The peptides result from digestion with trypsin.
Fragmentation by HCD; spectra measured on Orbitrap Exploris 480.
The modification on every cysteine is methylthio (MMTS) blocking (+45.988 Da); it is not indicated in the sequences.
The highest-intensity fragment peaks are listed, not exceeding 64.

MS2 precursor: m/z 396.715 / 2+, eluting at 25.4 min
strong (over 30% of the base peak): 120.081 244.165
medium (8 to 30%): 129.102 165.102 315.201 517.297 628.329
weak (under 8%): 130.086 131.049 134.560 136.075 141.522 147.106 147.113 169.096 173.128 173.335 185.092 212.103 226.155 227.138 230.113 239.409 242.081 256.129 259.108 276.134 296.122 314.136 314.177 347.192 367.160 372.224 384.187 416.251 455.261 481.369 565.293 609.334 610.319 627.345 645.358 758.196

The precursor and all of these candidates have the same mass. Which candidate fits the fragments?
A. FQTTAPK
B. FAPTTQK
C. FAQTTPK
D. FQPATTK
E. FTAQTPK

The answer is FQTTAPK, option A. Matched b and y ions: 7 for A, 2 for B, 3 for C, 4 for D and 3 for E.

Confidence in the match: 99%
Identified fragments:
* 120.081 = imm F
* 129.102 = y1-H2O
* 130.086 = y1-NH3
* 147.113 = y1
* 169.096 = int. AP
* 212.103 = int. QT-H2O
* 226.155 = y2-H2O
* 227.138 = y2-NH3
* 230.113 = int. QT
* 244.165 = y2
* 259.108 = b2-NH3
* 276.134 = b2
* 314.177 = y6-H2O 2+
* 315.201 = y3
* 416.251 = y4
* 517.297 = y5
* 627.345 = y6-H2O
* 628.329 = y6-NH3
* 645.358 = y6